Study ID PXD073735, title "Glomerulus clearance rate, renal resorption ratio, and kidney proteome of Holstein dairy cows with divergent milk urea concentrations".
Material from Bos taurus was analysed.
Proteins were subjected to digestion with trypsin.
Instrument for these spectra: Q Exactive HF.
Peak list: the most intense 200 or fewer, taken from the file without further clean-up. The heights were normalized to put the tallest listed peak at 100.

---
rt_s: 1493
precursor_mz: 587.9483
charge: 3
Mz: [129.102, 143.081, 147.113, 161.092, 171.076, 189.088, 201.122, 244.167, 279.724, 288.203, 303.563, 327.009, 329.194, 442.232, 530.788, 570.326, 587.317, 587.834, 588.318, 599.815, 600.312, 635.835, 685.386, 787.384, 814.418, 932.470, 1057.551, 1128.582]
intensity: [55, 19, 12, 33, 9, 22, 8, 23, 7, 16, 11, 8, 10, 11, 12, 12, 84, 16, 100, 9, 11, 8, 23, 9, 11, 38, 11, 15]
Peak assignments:
129.102,y1-H2O
161.092,a2
685.386,y6
244.167,y2
189.088,b2
143.081,internal AA
1128.582,y11
147.113,y1
570.326,y5-H2O
600.312,y12^2
1057.551,y10
442.232,internal EPSK
814.418,y7
171.076,b2-H2O
787.384,y16^2
635.835,y13^2
Best candidate: STGDMAAAGSVEPSKEPK (prob. 99%)
Formula: C72H120N20O29S
Calculated mass: 1760.8251 Da
Error: -1.1 ppm
Share of listed intensity explained: 47%
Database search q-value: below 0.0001
Protein: Tight junction protein 2 (TJP2, A0A3Q1NJS7)
Protein positions: 445-462
Precursor neutral mass: 1760.823 Da
Residues whose order the peaks leave open: S1-T2, G3-M5, G9-V11, P13-E16